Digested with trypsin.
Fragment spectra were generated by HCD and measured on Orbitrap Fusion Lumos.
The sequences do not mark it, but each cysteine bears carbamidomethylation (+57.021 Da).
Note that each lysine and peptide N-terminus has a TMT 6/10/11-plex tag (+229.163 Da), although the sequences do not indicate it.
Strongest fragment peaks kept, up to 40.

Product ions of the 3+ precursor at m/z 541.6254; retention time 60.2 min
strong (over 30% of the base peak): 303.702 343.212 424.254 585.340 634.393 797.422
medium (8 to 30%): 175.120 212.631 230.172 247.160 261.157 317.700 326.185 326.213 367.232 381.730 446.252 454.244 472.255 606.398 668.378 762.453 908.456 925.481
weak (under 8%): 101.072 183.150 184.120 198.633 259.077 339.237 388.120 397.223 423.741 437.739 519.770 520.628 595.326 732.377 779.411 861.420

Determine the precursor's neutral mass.
It comes to 1621.854 Da, via (m/z − 1.00728) × 3.

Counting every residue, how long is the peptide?
Length: 12 residues.

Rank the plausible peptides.
  HGPLQEM[Oxidation]IEPAR, probability 99%

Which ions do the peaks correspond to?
{"101.072": "imm(Q)", "175.120": "y1", "184.120": "b1++", "212.631": "b2++", "230.172": "tag ion", "261.157": "b3++", "317.700": "b4++", "326.185": "y3-NH3", "339.237": "a1", "343.212": "y3", "367.232": "b1", "381.730": "b5++", "424.254": "b2", "437.739": "b6-NH3++", "446.252": "b6++", "454.244": "y4-H2O", "472.255": "y4", "519.770": "b7++", "585.340": "y5", "606.398": "a4", "634.393": "b4", "668.378": "y6-CH4SO", "732.377": "y6", "762.453": "b5", "797.422": "y7-CH4SO", "861.420": "y7", "925.481": "y8-CH4SO"}

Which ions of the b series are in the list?
b1, b2, b3, b4, b5, b6 and b7.

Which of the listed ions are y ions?
y1, y3, y4, y5, y6 and y7.

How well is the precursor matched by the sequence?
+5.8 ppm, based on a calculated m/z of 541.6222.